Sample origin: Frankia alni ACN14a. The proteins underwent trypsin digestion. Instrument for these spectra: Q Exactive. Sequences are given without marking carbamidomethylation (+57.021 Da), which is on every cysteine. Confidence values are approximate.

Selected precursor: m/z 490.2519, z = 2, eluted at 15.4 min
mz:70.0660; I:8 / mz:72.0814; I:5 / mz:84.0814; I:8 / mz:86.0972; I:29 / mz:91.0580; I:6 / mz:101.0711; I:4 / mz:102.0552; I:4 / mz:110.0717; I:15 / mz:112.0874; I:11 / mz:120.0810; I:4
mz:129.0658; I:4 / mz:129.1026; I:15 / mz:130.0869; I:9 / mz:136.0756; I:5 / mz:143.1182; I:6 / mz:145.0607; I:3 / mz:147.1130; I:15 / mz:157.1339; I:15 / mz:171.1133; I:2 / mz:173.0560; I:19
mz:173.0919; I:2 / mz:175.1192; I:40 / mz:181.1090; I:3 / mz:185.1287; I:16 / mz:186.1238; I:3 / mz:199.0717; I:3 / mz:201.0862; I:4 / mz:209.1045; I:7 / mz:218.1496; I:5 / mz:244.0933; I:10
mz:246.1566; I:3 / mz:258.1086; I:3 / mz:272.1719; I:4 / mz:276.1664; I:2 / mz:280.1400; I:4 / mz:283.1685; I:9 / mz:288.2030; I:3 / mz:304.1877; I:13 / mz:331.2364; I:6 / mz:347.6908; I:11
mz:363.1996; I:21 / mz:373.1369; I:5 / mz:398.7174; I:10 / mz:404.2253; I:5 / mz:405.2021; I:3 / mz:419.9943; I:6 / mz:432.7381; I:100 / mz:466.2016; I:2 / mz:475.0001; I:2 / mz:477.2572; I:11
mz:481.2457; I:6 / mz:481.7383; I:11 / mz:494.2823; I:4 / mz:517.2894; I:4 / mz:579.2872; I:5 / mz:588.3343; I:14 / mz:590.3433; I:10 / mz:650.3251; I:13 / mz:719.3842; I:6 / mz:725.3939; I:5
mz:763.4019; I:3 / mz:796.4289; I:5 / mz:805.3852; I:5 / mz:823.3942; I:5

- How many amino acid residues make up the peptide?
  Number of residues: 8.

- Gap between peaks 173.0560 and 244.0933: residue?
  The step is 71.0373; alanine (A) has residue mass 71.0371 and matches it.

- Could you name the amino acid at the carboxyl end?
  Arginine, symbol R.

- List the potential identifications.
  DGAEIYRR - 99%

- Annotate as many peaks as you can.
  86.0972 (imm L/I), 101.0711 (internal GA-CO), 102.0552 (imm E), 112.0874 (imm R-NH3), 129.0658 (internal GA), 136.0756 (imm Y), 145.0607 (a2), 173.0560 (b2), 173.0919 (internal AE-CO), 175.1192 (y1), 201.0862 (internal AE), 244.0933 (b3), 258.1086 (internal GAE), 304.1877 (y4++), 373.1369 (b4), 404.2253 (y6++), 432.7381 (y7++), 477.2572 (y3-NH3), 481.2457 (parent-H2O++), 481.7383 (parent-NH3++), 494.2823 (y3), 590.3433 (y4-NH3), 719.3842 (y5-NH3), 805.3852 (b7)
Likely co-fragmented peptide: IAAHAADLAK (2+), giving 147.1130 (y1), 185.1287 (b2), 218.1496 (y2), 331.2364 (y3), 588.3343 (y6), 650.3251 (b7), 725.3939 (y7), 796.4289 (y8)